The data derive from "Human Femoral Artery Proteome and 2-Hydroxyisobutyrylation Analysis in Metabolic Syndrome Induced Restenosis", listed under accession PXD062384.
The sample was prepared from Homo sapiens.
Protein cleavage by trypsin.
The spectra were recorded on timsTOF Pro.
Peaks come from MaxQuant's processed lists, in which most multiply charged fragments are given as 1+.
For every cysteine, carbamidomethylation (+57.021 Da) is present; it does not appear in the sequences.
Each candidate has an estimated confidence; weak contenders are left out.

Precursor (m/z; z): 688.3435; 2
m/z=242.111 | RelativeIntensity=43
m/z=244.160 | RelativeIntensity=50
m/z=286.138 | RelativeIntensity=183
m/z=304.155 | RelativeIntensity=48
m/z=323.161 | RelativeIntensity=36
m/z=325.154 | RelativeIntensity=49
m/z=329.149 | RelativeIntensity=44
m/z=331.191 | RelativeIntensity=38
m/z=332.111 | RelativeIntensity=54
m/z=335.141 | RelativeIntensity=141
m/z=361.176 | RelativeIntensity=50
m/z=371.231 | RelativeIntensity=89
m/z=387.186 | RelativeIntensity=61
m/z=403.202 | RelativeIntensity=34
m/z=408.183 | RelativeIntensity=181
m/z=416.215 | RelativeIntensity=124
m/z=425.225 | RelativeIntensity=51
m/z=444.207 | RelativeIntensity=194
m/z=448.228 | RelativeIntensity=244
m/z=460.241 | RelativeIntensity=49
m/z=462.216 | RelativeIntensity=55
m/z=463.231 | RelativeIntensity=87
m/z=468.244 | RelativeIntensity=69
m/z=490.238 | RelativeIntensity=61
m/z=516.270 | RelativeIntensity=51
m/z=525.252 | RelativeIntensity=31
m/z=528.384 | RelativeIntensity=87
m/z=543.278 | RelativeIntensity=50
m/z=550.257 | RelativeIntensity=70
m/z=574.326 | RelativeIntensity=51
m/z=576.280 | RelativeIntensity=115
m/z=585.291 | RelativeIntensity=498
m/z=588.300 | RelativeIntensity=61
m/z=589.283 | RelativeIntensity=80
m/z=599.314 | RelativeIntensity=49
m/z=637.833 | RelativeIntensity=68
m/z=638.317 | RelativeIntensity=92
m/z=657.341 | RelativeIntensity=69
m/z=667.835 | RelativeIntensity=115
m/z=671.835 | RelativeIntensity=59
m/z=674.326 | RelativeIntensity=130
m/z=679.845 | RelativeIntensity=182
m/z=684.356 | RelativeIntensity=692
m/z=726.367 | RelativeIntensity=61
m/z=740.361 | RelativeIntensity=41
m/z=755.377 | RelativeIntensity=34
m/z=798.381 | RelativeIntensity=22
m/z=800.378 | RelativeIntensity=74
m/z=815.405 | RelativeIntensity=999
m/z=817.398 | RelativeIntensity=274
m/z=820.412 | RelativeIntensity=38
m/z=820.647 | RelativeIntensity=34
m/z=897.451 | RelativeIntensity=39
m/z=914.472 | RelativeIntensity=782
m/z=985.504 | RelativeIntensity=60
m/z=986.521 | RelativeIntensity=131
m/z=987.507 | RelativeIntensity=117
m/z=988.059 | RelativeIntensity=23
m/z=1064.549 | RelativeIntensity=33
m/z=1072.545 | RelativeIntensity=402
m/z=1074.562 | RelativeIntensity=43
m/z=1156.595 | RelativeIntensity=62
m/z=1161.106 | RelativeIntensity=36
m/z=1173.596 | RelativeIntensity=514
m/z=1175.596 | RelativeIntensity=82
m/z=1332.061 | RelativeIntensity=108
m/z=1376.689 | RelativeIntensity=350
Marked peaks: y3 448.228, y4 585.291, y5 684.356, y6 815.405, y7 914.472, y8 985.504, y9 1072.545, y10 1173.596, y11++ 637.833, b3 304.155, b5 462.216, y6-NH3 798.381, y7-NH3 897.451, b3-H2O 286.138, b5-H2O 444.207, b6-H2O 543.278, b7-H2O 674.326
Proposed peptide: TTTSAVMVHCLR
Reliability: 99%
Runners-up: none close
Modifications: only the fixed ones
Elemental formula: C56H98N18O18S2
Bonds covered: 9 of 11
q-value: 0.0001
Protein match: Liver carboxylesterase 1 (CES1, P23141)
Neutral mass: 1374.672 Da
Residues whose order the peaks leave open: C10-R12